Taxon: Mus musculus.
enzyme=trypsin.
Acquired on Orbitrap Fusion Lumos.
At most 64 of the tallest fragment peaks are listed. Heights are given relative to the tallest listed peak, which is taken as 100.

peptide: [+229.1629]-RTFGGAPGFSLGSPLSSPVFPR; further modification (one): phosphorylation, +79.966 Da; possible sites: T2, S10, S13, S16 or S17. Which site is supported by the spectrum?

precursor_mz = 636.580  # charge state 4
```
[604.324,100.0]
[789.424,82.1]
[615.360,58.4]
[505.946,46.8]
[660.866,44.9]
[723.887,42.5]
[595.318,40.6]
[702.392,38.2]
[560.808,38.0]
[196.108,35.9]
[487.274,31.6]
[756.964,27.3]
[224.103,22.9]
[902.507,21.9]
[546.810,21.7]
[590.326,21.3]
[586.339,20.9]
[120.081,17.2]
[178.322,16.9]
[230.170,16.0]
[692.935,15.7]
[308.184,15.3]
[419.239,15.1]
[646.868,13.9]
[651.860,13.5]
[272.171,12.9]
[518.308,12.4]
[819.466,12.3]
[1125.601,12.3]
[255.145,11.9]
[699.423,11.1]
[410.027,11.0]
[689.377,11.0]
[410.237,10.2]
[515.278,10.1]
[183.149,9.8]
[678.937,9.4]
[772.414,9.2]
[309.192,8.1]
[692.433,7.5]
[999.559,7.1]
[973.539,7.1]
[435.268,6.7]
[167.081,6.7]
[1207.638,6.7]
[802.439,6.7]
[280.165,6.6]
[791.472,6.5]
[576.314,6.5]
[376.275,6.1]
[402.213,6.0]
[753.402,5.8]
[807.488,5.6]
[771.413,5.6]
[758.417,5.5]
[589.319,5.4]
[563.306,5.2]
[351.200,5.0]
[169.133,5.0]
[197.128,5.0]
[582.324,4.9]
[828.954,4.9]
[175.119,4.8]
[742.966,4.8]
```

So it is S13: [+229.1629]-RTFGGAPGFSLGS[+79.9663]PLSSPVFPR. The observation of b_10++ at 604.324, b_11++ at 660.866 and b_12++ at 689.377 is consistent with S13 and inconsistent with S10. The ions y_7 at 789.424, y_8 at 902.507 and y_9 at 999.559 fit S13 and not S16. The ion evidence from y_6 at 702.392, y_7 at 789.424 and y_8 at 902.507 matches a modified S13 and not a modification on S17.

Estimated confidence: 0.99
Ions assigned:
y_1	175.119
y_2	272.171
y_3	419.239
y_4	518.308
y_5	615.360
y_5++	308.184
y_6	702.392
y_7	789.424
y_8	902.507
y_9	999.559
b_6	819.466
b_6++	410.237
b_8	973.539
b_8++	487.274
b_9++	560.808
b_10	1207.638
b_10++	604.324
b_11++	660.866
b_12++	689.377
y_2-NH3	255.145
y_3-NH3	402.213
y_7-H2O	771.413
y_11-H3PO4	1125.601
y_11-H3PO4++	563.306
b_6-NH3	802.439
b_10-H2O++	595.318
b_11-H2O++	651.860
b_13-H3PO4++	723.887
b_15-H3PO4++	828.954
a_6	791.472
internal PV-CO	169.133
internal PV	197.128
F immonium	120.081
intact tag	230.170